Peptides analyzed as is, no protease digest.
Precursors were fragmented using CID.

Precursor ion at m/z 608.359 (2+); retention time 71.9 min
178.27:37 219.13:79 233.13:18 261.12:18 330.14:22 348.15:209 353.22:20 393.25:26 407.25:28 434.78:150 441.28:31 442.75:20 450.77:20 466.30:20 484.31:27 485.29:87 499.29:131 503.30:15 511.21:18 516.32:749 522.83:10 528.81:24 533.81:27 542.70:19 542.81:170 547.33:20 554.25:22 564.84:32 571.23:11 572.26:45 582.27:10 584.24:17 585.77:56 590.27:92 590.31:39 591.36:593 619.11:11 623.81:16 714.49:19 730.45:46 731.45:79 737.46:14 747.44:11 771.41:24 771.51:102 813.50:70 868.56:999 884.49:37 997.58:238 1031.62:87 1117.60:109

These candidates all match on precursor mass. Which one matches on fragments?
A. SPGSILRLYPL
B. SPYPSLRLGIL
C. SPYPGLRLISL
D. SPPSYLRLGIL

Select C (SPYPGLRLISL).

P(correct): 0.99
Interpreted peaks:
868.56  y8
516.32  y9++
997.58  b9
348.15  b3
542.81  b10++
434.78  y8++
499.29  b9++
771.51  y7
1031.62  y9
219.13  y2
884.49  b8
564.84  y10++
533.81  b10-H2O++
771.41  b7
330.14  b3-H2O
442.75  b8++
714.49  y6
233.13  PY-CO internal
261.12  PY internal